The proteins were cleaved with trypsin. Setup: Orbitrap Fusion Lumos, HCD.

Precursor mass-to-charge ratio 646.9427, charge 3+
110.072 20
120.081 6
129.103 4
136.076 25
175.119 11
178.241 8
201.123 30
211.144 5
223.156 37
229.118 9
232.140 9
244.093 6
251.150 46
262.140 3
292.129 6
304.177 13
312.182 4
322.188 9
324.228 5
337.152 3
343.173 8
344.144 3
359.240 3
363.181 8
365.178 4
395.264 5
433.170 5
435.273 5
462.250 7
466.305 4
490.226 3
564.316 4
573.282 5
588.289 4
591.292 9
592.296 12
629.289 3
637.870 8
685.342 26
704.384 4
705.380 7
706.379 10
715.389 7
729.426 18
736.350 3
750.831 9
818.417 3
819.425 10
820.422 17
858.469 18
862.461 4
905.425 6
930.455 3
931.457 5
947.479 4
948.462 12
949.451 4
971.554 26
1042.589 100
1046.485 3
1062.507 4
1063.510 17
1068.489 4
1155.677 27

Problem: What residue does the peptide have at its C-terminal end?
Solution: R, that is, arginine.

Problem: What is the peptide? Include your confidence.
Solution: AGYM(+15.99)PGYDYGYPFEHR, almost certain

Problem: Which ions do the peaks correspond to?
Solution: 685.34: y5, 136.08: imm Y, 110.07: imm H, 175.12: y1, 750.83: y12++, 343.17: y5++, 905.43: y7, 120.08: imm F, 292.13: b3, 1068.49: y8, 588.29: y4